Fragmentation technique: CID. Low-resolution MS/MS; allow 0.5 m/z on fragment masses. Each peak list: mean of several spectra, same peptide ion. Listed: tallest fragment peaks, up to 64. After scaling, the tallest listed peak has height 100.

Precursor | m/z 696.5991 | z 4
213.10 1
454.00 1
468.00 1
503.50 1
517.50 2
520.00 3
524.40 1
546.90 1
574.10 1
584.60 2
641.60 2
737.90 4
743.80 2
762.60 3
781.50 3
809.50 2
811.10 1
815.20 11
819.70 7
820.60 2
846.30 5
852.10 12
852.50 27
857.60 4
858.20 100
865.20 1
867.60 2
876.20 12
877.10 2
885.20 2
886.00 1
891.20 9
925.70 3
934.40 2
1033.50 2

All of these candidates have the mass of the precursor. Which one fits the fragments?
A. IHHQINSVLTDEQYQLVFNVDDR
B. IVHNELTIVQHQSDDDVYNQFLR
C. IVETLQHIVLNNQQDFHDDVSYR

C, that is, IVETLQHIVLNNQQDFHDDVSYR.

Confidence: 99%
Marked peaks:
ion	m/z
y21+++	858.20
y21-NH3+++ or y21-H2O+++	852.10
y14++	876.20
y7	891.20
y13++	819.70
y15++	925.70
y12++	762.60
b9++	517.50